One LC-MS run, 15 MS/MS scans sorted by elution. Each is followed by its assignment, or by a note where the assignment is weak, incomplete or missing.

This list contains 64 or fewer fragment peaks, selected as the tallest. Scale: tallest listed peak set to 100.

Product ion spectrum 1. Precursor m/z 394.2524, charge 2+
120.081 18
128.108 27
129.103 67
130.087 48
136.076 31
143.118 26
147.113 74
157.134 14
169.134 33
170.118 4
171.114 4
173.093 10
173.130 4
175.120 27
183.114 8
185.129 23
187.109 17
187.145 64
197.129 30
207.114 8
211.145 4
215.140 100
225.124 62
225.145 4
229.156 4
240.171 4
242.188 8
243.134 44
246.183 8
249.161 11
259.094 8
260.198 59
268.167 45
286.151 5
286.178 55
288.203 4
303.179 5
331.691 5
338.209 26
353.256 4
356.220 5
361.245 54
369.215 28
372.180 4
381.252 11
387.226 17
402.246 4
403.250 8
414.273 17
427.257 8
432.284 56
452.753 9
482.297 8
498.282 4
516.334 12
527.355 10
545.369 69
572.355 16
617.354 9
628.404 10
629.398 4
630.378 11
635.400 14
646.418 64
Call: (+42.01)-VTLATLK (prob. 0.90)
Bonds covered: 6 of 6; Protein's organism: Homo sapiens
Ions assigned:
147.11  y1 +K
260.20  y2 +L
361.25  y3 +T
432.28  y4 +A
545.37  y5 +L
646.42  y6 +T
243.13  b2 +(+42.01)-VT
356.22  b3 +L
427.26  b4 +A
129.10  y1-H2O
130.09  y1-NH3
242.19  y2-H2O
414.27  y4-H2O
527.36  y5-H2O
628.40  y6-H2O
225.12  b2-H2O
338.21  b3-H2O
215.14  a2
157.13  int LA-CO
173.09  int AT
185.13  int LA
268.17  int TLA-H2O
286.18  int TLA
387.23  int TLAT

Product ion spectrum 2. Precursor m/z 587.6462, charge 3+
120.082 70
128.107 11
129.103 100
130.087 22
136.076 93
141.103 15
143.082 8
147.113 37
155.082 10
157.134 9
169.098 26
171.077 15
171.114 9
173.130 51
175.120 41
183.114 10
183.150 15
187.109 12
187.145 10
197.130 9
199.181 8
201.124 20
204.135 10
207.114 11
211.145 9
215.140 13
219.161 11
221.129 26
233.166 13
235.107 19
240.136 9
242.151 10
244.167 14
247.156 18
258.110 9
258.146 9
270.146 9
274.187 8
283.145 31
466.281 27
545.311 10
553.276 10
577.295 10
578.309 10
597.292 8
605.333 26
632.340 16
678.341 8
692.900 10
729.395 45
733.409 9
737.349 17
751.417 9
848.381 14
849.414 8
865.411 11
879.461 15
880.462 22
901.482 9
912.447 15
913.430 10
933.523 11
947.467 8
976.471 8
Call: APIGPHLQSMPSEQIR (prob. 0.99)
Bonds covered: 6 of 15; Protein's organism: Homo sapiens
Ions assigned:
175.12  y1 +R
545.31  y4 +EQI
632.34  y5 +S
729.40  y6 +P
947.47  y8 +SM
169.10  b2 +AP
141.10  a2

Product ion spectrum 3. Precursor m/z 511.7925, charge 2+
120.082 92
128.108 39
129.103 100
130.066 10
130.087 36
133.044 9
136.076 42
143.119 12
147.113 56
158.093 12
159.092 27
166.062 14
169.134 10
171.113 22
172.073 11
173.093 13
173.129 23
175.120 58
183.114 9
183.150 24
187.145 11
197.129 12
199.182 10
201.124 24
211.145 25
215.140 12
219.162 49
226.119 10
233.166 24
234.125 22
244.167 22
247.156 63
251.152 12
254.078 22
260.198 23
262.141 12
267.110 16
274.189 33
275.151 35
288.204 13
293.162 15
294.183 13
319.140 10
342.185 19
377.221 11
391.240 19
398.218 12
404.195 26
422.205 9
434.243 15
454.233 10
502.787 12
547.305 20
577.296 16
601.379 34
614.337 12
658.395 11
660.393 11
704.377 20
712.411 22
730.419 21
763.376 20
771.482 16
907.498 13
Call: (+42.01)-IHEPIMLK (prob. 0.85)
Bonds covered: 6 of 7; Protein's organism: Homo sapiens
Ions assigned:
147.11  y1 +K
260.20  y2 +L
391.24  y3 +M
601.38  y5 +PI
730.42  y6 +E
434.24  y7 2+ +H
293.16  b2 +(+42.01)-IH
422.21  b3 +E
129.10  y1-H2O
130.09  y1-NH3
712.41  y6-H2O
275.15  b2-H2O
404.20  b3-H2O
614.34  b5-H2O
128.11  a1
502.79  prec-H2O 2+
342.19  int PIM

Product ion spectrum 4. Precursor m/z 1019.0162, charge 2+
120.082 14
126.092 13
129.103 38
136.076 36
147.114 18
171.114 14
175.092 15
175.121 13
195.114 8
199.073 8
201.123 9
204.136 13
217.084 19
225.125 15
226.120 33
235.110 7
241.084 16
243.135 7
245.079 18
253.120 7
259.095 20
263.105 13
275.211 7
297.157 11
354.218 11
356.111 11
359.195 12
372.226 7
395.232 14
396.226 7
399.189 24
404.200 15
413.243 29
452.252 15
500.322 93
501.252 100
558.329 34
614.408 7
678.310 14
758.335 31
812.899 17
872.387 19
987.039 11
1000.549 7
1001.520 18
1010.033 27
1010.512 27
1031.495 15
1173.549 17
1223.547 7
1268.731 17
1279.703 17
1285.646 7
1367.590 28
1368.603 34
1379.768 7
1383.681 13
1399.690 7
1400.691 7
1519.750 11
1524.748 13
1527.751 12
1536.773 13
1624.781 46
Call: (+42.01)-KLEPSGPISTINPC(+57.02)PPC(+57.02)K (prob. 0.40)
Ions assigned:
147.11  y1 +K
404.20  y3 +PC(+57.02)
501.25  y4 +P
758.34  y6 +PC(+57.02)
872.39  y7 +N
1173.55  y10 +STI
1383.68  y12 +PI
1527.75  y14 +SG
1624.78  y15 +P
812.90  y15 2+
171.11  b1 +(+42.01)-K
413.24  b3 +LE
1279.70  b12
1536.77  b14 +PC(+57.02)
129.10  y1-H2O
395.23  b3-H2O
1519.75  b14-NH3
1010.51  prec-NH3 2+
452.25  int PSGPI

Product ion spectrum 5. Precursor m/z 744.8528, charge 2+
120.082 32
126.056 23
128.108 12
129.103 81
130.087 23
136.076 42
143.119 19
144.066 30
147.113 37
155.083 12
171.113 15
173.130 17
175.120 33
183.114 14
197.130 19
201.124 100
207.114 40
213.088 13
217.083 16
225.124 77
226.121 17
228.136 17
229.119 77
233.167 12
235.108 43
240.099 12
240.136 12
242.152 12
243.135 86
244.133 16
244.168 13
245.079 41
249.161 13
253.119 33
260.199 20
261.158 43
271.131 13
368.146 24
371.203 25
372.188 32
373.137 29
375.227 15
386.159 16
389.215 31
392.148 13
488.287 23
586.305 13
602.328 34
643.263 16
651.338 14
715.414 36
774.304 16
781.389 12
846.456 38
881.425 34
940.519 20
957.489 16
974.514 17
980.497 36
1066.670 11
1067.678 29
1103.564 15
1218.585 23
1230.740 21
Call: (+42.01)-EVDEQMLNVQNK (prob. 0.60)
Ions assigned:
147.11  y1 +K
261.16  y2 +N
389.22  y3 +Q
488.29  y4 +V
602.33  y5 +N
715.41  y6 +L
846.46  y7 +M
974.51  y8 +Q
1103.56  y9 +E
1218.59  y10 +D
271.13  b2 +(+42.01)-EV
386.16  b3 +D
643.26  b5 +EQ
774.30  b6 +M
129.10  y1-H2O
130.09  y1-NH3
244.13  y2-NH3
372.19  y3-NH3
957.49  y8-NH3
253.12  b2-H2O
368.15  b3-H2O
144.07  a1
243.14  a2
373.14  int DEQ

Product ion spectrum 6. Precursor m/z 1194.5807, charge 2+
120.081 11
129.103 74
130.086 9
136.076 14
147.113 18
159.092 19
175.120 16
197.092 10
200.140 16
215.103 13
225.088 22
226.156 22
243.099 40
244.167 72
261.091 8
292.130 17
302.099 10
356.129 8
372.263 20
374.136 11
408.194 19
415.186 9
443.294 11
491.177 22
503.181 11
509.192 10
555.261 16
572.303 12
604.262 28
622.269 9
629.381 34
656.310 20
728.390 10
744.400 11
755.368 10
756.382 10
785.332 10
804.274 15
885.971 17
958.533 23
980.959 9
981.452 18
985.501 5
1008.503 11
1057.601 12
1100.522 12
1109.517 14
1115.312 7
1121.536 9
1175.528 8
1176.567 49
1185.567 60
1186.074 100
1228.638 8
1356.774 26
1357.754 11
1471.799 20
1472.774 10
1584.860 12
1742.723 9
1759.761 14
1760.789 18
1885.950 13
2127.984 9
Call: (+42.01)-EAMEDGEIDGNKVTLDWAKPK (prob. 0.85)
Bonds covered: 15 of 20; Protein's organism: Homo sapiens
Ions assigned:
147.11  y1 +K
244.17  y2 +P
372.26  y3 +K
443.29  y4 +A
629.38  y5 +W
744.40  y6 +D
958.53  y8 +TL
1057.60  y9 +V
1356.77  y12 +GNK
1471.80  y13 +D
1584.86  y14 +I
885.97  y16 2+ +GE
1885.95  y17 +D
243.10  b2 +(+42.01)-EA
374.14  b3 +M
503.18  b4 +E
804.27  b7 +DGE
1759.76  b16
1121.54  b20 2+
129.10  y1-H2O
130.09  y1-NH3
226.16  y2-H2O
1100.52  y20-NH3 2+
225.09  b2-H2O
356.13  b3-H2O
1742.72  b16-NH3
2127.98  b19-NH3
215.10  a2
1185.57  prec-H2O 2+
1186.07  prec-NH3 2+
200.14  int AK
261.09  int ME
302.10  int EDG
415.19  int DGEI
159.09  imm. W

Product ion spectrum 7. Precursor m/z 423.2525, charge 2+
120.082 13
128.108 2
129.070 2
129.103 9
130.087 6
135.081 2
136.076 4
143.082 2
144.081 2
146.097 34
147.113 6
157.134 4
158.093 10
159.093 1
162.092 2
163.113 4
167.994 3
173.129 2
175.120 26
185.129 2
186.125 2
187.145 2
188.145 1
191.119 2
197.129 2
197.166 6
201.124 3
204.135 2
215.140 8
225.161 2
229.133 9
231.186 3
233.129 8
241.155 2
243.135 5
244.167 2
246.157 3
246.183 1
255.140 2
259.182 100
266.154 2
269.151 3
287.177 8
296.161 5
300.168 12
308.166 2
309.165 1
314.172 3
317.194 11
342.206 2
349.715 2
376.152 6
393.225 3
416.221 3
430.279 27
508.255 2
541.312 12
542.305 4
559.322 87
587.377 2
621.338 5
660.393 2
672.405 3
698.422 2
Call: (+26.02)-FIEIAAR (prob. 0.70)
Ions assigned:
175.12  y1 +R
246.16  y2 +A
317.19  y3 +A
430.28  y4 +I
559.32  y5 +E
672.41  y6 +I
287.18  b2 +(+26.02)-FI
416.22  b3 +E
158.09  y1-NH3
229.13  y2-NH3
300.17  y3-NH3
541.31  y5-H2O
146.10  a1
259.18  a2
143.08  int AA
157.13  int IA-CO
185.13  int IA
215.14  int IE-CO
243.14  int IE
296.16  int EIA-H2O
314.17  int EIA
120.08  imm. F

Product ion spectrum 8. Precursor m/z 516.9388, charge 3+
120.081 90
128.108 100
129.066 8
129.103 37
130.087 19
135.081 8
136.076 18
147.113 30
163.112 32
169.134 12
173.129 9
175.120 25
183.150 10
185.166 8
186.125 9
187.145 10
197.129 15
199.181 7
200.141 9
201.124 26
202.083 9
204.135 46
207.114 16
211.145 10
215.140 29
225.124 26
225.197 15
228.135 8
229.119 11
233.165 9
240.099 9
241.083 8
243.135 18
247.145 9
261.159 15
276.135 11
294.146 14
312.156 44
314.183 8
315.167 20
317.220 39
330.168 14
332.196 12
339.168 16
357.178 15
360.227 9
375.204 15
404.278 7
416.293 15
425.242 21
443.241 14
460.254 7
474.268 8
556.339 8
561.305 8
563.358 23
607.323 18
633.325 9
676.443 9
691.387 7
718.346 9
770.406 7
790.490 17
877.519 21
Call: (+42.01)-ISSLLEEQFQQGK (prob. 0.90)
Bonds covered: 8 of 12; Protein's organism: Homo sapiens
Ions assigned:
147.11  y1 +K
204.14  y2 +G
332.20  y3 +Q
460.25  y4 +Q
607.32  y5 +F
243.14  b2 +(+42.01)-IS
330.17  b3 +S
556.34  b5 +LL
129.10  y1-H2O
130.09  y1-NH3
186.13  y2-H2O
314.18  y3-H2O
315.17  y3-NH3
225.12  b2-H2O
312.16  b3-H2O
425.24  b4-H2O
128.11  a1
215.14  a2
173.13  int SL-CO
201.12  int SL
276.14  int QF
120.08  imm. F

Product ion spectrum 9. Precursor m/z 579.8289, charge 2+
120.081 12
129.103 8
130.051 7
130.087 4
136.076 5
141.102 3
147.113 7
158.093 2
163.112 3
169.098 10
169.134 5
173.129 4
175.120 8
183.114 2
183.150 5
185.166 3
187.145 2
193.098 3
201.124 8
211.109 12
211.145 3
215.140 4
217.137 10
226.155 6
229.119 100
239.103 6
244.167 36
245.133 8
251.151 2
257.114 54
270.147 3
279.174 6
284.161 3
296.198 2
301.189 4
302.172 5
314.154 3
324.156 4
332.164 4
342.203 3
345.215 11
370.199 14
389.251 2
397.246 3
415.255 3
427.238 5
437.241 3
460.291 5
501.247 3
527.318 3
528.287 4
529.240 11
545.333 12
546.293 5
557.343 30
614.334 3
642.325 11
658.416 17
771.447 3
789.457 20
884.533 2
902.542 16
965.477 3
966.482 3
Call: (+42.01)-DVLMISLTPK (prob. 0.75)
Ions assigned:
147.11  y1 +K
244.17  y2 +P
345.22  y3 +T
545.33  y5 +SL
658.42  y6 +I
789.46  y7 +M
902.54  y8 +L
257.11  b2 +(+42.01)-DV
370.20  b3 +L
129.10  y1-H2O
130.09  y1-NH3
226.16  y2-H2O
527.32  y5-H2O
771.45  y7-H2O
884.53  y8-H2O
239.10  b2-H2O
130.05  a1
229.12  a2
342.20  a3
173.13  int IS-CO
183.11  int IS-H2O
187.15  int LT-CO
201.12  int IS
215.14  int LT
217.14  int LM-CO
245.13  int LM
284.16  int SLT-H2O
302.17  int SLT
314.15  int MIS-H2O
332.16  int MIS
415.26  int ISLT

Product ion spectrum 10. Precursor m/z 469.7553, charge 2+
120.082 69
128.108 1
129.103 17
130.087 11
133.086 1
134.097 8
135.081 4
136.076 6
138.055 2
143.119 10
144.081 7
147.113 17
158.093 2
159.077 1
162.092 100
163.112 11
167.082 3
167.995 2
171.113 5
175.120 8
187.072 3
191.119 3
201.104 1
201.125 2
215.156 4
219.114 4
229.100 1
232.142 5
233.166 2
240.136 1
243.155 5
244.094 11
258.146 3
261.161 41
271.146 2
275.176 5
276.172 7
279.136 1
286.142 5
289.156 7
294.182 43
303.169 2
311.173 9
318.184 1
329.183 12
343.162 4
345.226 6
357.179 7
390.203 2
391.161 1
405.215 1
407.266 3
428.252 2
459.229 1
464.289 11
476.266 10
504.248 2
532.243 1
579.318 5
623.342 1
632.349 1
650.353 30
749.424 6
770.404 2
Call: (+42.01)-FVADGIFK (prob. 0.90)
Bonds covered: 7 of 7; Protein's organism: Homo sapiens
Ions assigned:
147.11  y1 +K
294.18  y2 +F
407.27  y3 +I
464.29  y4 +G
579.32  y5 +D
650.35  y6 +A
749.42  y7 +V
289.16  b2 +(+42.01)-FV
532.24  b5 +ADG
129.10  y1-H2O
130.09  y1-NH3
276.17  y2-H2O
632.35  y6-H2O
271.15  b2-H2O
162.09  a1
261.16  a2
504.25  a5
143.12  int VA-CO
159.08  int AD-CO
171.11  int VA
187.07  int AD
244.09  int ADG
286.14  int VAD
318.18  int GIF
343.16  int VADG
357.18  int ADGI
120.08  imm. F

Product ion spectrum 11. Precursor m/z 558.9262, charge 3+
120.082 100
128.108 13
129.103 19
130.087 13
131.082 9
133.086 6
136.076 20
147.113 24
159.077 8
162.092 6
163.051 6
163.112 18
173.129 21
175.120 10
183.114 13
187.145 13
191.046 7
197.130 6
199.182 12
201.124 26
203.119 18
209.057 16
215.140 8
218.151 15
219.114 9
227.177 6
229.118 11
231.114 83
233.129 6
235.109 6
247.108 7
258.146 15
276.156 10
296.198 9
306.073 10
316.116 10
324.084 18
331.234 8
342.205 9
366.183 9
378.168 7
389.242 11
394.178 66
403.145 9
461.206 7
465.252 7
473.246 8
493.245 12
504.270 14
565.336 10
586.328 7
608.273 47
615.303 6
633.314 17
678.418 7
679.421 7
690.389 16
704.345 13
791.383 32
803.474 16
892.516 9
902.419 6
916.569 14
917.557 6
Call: (+26.02)-FGYVDFESAEDLEK (prob. 0.90)
Bonds covered: 11 of 13; Protein's organism: Homo sapiens
Ions assigned:
147.11  y1 +K
276.16  y2 +E
389.24  y3 +L
504.27  y4 +D
633.31  y5 +E
704.35  y6 +A
791.38  y7 +S
231.11  b2 +(+26.02)-FG
394.18  b3 +Y
493.25  b4 +V
608.27  b5 +D
129.10  y1-H2O
130.09  y1-NH3
258.15  y2-H2O
615.30  y5-H2O
902.42  y8-H2O
203.12  a2
366.18  a3
465.25  a4
131.08  int SA-CO
159.08  int SA
201.12  int DL-CO
229.12  int DL
316.12  int AED
378.17  int YVD
403.15  int SAED
120.08  imm. F
136.08  imm. Y

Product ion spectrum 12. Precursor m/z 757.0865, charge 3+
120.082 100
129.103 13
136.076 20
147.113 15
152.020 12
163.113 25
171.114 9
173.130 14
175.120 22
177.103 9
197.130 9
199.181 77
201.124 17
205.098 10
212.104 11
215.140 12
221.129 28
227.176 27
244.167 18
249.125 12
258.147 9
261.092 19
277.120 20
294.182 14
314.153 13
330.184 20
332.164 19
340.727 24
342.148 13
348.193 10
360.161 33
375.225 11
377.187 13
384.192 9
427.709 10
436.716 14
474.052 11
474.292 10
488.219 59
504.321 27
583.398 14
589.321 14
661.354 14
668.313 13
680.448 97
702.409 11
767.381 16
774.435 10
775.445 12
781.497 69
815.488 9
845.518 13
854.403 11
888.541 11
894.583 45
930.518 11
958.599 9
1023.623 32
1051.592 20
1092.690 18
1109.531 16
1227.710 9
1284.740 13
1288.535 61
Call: (+26.02)-M(+15.99)SVQPTVSLGGFEITPPVVLR (prob. 0.85)
Bonds covered: 11 of 20; Protein's organism: Homo sapiens
Ions assigned:
175.12  y1 +R
583.40  y5
680.45  y6 +P
340.73  y6 2+
781.50  y7 +T
894.58  y8 +I
1023.62  y9 +E
1227.71  y11 +GF
1284.74  y12 +G
261.09  b2 +(+26.02)-M(+15.99)S
360.16  b3 +V
488.22  b4 +Q
342.15  b3-H2O
668.31  b6-H2O
767.38  b7-H2O
854.40  b8-H2O
332.16  a3
171.11  int LG
173.13  int TV-CO
177.10  int GF-CO
197.13  int PV
201.12  int TV
205.10  int GF
215.14  int IT
249.13  int FE-CO
258.15  int SLG
277.12  int FE
294.18  int PPV
120.08  imm. F

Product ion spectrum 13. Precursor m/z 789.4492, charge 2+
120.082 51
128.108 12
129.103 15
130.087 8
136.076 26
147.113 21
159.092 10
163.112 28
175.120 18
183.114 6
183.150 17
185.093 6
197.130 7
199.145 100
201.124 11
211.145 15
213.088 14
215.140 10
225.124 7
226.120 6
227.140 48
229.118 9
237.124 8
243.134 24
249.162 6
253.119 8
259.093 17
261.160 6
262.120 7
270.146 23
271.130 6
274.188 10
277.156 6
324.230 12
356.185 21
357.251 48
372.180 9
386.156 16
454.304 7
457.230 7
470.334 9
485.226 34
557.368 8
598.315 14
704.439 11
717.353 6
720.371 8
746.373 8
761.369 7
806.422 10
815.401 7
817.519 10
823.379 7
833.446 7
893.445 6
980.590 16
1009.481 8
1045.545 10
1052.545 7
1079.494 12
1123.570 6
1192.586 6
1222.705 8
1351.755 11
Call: (+26.02)-SLEEIYLFSLPIK (prob. 0.85)
Bonds covered: 10 of 12; Protein's organism: Homo sapiens
Ions assigned:
147.11  y1 +K
357.25  y3 +PI
470.33  y4 +L
557.37  y5 +S
704.44  y6 +F
817.52  y7 +L
980.59  y8 +Y
1222.71  y10 +EI
1351.76  y11 +E
227.14  b2 +(+26.02)-SL
356.19  b3 +E
485.23  b4 +E
598.32  b5 +I
761.37  b6 +Y
129.10  y1-H2O
130.09  y1-NH3
199.15  a2
457.23  a4
183.11  int SL-H2O
183.15  int LP-CO
201.12  int SL
211.15  int LP
215.14  int LE-CO
225.12  int LE-H2O
243.13  int LE
249.16  int IY-CO
259.09  int EE
261.16  int LF
277.16  int IY
324.23  int LPI
372.18  int LEE
120.08  imm. F
136.08  imm. Y

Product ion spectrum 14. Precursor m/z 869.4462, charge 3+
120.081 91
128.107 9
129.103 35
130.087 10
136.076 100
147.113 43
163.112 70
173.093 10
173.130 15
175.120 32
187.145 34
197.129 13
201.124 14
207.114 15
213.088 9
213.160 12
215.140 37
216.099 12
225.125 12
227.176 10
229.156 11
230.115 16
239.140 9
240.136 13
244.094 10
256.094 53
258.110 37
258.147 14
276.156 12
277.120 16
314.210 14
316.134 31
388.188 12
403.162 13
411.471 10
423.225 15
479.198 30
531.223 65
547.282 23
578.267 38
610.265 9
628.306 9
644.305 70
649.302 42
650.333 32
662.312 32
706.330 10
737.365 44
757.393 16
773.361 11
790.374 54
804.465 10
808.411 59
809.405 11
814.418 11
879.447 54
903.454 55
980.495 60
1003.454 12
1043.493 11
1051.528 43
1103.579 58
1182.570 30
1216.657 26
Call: (+26.02)-NDFQLIGIQDGYLSLLQDSGEVR (prob. 0.90)
Bonds covered: 13 of 22; Protein's organism: Homo sapiens
Ions assigned:
175.12  y1 +R
547.28  y5
662.31  y6 +D
790.37  y7 +Q
903.45  y8 +L
1103.58  y10 +SL
1216.66  y11 +L
256.09  b2 +(+26.02)-ND
403.16  b3 +F
531.22  b4 +Q
644.31  b5 +L
757.39  b6 +I
814.42  b7 +G
314.21  int LSL
120.08  imm. F
136.08  imm. Y

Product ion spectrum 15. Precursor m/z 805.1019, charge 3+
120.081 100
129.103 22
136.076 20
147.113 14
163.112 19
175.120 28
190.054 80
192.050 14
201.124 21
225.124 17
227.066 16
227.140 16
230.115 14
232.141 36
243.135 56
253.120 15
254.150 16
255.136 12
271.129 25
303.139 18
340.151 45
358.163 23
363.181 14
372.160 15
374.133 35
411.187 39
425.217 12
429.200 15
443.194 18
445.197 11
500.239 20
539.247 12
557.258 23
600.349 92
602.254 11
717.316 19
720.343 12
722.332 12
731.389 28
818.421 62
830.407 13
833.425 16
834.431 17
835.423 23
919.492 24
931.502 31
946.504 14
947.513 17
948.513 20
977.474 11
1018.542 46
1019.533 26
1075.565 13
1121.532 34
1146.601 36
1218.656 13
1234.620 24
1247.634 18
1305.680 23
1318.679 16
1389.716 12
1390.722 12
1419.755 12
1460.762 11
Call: (+42.01)-DLSAAGIGLLAAATQSLSMPASLGR (prob. 0.85)
Bonds covered: 17 of 24; Protein's organism: Homo sapiens
Ions assigned:
175.12  y1 +R
232.14  y2 +G
600.35  y6
731.39  y7 +M
818.42  y8 +S
931.50  y9 +L
1018.54  y10 +S
1146.60  y11 +Q
1247.63  y12 +T
1318.68  y13 +A
1389.72  y14 +A
1460.76  y15 +A
271.13  b2 +(+42.01)-DL
358.16  b3 +S
429.20  b4 +A
500.24  b5 +A
557.26  b6 +G
948.51  y20-H2O 2+
253.12  b2-H2O
340.15  b3-H2O
411.19  b4-H2O
539.25  b6-H2O
243.14  a2
201.12  int LS
230.12  int TQ
1390.72  y14 isotope

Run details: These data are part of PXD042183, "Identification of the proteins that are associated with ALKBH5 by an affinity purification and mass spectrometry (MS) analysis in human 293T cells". Source species: Homo sapiens. The sample: strain: HEK293T; material: nuclear extract; genotype: overexpression of HA-tagged ALKBH5; treatment: anti-HA affinity purification (bait HA-ALKBH5); medium: DMEM with 10% fetal bovine serum; extract: anti-HA immunoprecipitate, in-gel. Digestion enzyme: trypsin. Mass spectrometer: Q Exactive. Fragmentation method: HCD.